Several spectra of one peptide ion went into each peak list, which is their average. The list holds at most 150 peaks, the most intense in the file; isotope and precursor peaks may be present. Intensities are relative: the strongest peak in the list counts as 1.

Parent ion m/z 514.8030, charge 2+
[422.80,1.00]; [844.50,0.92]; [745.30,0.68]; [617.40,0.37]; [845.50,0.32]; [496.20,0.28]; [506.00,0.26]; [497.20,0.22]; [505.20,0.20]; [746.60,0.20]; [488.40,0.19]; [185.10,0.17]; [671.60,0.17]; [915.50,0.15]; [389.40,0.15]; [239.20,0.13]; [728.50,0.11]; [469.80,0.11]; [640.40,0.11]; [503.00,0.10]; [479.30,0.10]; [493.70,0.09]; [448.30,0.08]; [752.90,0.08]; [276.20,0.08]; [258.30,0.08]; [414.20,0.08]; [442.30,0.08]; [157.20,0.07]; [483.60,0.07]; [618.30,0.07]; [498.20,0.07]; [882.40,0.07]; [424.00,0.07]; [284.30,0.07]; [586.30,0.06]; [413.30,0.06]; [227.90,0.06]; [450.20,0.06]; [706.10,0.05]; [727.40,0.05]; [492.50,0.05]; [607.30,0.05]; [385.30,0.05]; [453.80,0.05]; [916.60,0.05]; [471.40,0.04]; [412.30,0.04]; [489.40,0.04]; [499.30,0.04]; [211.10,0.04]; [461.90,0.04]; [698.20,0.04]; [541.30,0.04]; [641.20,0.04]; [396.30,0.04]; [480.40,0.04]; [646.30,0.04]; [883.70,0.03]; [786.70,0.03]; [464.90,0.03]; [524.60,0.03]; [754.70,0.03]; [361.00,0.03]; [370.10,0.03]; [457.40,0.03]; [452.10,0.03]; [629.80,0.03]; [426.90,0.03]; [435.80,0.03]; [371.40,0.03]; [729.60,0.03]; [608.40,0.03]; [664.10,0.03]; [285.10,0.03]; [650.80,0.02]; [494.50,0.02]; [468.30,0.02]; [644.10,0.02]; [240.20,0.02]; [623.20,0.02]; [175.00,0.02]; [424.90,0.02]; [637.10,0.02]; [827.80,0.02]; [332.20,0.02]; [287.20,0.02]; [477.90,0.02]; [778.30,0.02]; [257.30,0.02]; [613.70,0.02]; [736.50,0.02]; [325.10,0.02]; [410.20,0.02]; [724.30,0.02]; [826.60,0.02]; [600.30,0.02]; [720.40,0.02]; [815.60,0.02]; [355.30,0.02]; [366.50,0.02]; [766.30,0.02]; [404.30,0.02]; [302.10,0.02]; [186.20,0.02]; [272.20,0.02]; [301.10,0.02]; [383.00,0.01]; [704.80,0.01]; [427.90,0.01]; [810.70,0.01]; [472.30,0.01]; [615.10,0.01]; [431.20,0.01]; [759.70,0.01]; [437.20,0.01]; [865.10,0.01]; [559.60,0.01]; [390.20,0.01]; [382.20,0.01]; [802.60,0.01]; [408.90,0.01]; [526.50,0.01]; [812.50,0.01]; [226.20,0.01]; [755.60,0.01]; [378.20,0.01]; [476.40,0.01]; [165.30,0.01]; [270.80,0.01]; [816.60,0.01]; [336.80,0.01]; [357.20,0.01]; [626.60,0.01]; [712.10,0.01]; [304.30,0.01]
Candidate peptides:
* LAVQEVIEK (firm)
PTMs: none; Elemental formula: C46H81N11O15; Bond coverage: 7 of 8
Labelled peaks:
  157.20 a2
  185.10 b2
  276.20 y2
  284.30 b3
  389.40 y3
  390.20 y3 M+1
  412.30 b4
  422.80 y7 2+
  488.40 y4
  489.40 y4 M+1
  506.00 p-H2O 2+
  541.30 b5
  617.40 y5
  618.30 y5 M+1
  640.40 b6
  727.40 y6-H2O
  728.50 y6-NH3
  729.60 y6-NH3 M+1
  745.30 y6
  844.50 y7
  845.50 y7 M+1
  915.50 y8
  916.60 y8 M+1

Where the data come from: Species of origin: Schizosaccharomyces pombe. Fragmentation method: CID. Fragment m/z values are accurate only to about 0.5.